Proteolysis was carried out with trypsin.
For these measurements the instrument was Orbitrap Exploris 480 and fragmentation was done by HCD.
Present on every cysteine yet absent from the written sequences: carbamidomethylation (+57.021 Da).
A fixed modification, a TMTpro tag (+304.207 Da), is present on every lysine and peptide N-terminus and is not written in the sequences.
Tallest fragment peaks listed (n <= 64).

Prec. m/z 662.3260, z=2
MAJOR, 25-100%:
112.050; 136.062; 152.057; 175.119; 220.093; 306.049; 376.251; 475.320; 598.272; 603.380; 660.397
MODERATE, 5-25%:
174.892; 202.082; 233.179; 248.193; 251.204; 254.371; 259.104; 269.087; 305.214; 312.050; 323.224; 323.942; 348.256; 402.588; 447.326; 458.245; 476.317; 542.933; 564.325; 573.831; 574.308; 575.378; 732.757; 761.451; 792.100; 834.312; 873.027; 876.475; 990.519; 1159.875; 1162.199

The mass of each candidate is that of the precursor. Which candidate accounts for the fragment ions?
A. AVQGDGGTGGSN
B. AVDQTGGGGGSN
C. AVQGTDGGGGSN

Final answer: C, AVQGTDGGGGSN. Match counts for b and y ions: 6 for A, 5 for B and 8 for C.

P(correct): 99%
Marked peaks:
603.380 → b3
475.320 → b2
376.251 → b1
220.093 → y2
660.397 → b4
305.214 → tag ion
761.451 → b5
259.104 → y3-H2O
876.475 → b6
990.519 → b8
202.082 → y2-H2O
575.378 → a3
348.256 → a1
447.326 → a2